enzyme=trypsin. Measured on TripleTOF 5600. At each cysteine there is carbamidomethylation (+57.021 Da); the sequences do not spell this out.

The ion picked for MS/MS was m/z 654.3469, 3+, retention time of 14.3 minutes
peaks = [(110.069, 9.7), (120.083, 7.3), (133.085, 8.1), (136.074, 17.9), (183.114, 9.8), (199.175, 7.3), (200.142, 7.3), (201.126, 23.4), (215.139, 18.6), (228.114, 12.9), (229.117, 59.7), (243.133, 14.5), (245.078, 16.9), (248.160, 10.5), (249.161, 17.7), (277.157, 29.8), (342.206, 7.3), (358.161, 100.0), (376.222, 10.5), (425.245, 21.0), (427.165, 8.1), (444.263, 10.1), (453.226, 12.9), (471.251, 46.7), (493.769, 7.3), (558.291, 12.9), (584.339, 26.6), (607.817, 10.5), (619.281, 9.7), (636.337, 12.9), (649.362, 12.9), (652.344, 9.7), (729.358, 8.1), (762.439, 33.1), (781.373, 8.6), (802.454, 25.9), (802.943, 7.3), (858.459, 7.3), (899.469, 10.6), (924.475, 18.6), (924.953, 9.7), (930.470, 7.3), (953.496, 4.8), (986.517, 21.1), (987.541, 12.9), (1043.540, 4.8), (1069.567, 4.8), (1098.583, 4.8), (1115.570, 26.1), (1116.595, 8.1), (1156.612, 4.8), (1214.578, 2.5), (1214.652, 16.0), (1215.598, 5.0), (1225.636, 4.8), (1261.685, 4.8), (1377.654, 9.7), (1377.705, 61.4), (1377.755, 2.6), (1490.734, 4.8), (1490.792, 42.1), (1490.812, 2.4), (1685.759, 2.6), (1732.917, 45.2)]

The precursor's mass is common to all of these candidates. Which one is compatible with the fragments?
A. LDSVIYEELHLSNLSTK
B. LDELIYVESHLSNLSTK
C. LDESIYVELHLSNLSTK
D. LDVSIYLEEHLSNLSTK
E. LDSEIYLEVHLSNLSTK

B - LDELIYVESHLSNLSTK.

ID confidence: firm
Identified fragments: 248.16 [y2], 649.36 [y6], 762.44 [y7], 986.52 [y9], 493.77 [y9 2+], 1115.57 [y10], 558.29 [y10 2+], 1214.65 [y11], 607.82 [y11 2+], 1377.71 [y12], 1490.79 [y13], 802.45 [y14 2+], 1732.92 [y15], 924.48 [y16 2+], 229.12 [b2], 358.16 [b3], 471.25 [b4], 584.34 [b5], 858.46 [y15-NH3 2+], 453.23 [b4-H2O], 201.13 [a2], 215.14 [internal EL-CO], 243.13 [internal EL], 245.08 [internal DE], 249.16 [internal IY-CO], 277.16 [internal IY], 376.22 [internal IYV], 110.07 [H immonium], 136.07 [Y immonium]